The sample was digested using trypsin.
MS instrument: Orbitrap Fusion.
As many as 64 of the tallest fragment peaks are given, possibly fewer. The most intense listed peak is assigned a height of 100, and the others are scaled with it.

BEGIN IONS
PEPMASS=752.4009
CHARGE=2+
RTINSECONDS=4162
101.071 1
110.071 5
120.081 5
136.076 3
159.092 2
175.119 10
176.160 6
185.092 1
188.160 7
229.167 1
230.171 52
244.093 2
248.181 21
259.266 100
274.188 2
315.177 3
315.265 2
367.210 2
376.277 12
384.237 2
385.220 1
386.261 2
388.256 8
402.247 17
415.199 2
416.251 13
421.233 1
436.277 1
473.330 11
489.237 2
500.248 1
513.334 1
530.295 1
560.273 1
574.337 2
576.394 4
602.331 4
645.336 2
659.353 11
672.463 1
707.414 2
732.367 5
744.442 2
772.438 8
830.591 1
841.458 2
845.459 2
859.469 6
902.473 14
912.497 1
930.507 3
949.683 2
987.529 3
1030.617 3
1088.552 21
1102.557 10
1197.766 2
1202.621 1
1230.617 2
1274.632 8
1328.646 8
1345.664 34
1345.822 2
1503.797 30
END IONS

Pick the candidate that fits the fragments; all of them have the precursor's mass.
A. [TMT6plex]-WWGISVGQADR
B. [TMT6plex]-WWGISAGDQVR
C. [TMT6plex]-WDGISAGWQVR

Choose B, [TMT6plex]-WWGISAGDQVR. Matched b and y ion counts: 12 for A, 17 for B and 8 for C.

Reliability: almost certain, 99%
Identified fragments:
ion	m/z
Q immonium	101.071
W immonium	159.092
y1	175.119
whole tag	230.171
internal-AGD	244.093
y2	274.188
y3-H2O	384.237
y3-NH3	385.220
a1	388.256
y3	402.247
b1	416.251
y4-NH3	500.248
a2	574.337
b2	602.331
y6	645.336
b3	659.353
y7	732.367
a4	744.442
b4	772.438
b5-H2O	841.458
y8	845.459
b5	859.469
y9	902.473
b6-H2O	912.497
b6	930.507
b7	987.529
y10	1088.552
b8	1102.557
a9	1202.621
b9	1230.617
prec	1503.797